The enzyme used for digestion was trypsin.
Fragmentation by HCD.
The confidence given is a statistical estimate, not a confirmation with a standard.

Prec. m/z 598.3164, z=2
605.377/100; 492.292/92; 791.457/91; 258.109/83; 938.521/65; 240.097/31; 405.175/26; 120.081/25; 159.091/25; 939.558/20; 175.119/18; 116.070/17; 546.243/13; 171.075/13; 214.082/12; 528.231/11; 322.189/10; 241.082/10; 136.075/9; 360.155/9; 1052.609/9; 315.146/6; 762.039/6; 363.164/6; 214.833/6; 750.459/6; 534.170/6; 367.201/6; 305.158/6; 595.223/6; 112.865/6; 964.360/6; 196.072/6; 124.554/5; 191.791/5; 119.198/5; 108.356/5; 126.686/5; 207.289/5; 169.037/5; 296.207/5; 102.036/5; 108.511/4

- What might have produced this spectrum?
  (+42.01)-TNFWIGLFR
Assignment confidence: 99%

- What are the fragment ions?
    116.070 a1
  120.081 imm(F)
  159.091 imm(W)
  175.119 y1
  240.097 b2-H2O
  241.082 b2-NH3
  258.109 b2
  305.158 y2-NH3
  322.189 y2
  405.175 b3
  492.292 y4
  605.377 y5
  791.457 y6
  938.521 y7

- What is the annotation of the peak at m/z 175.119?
  Ion: y1. m/z: 175.119. Corresponds to the last residue (R), charge 1+.

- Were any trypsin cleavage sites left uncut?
  None present.

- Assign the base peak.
  m/z 605.377 is due to y5, that is, the last 5 residues (IGLFR), charge 1+.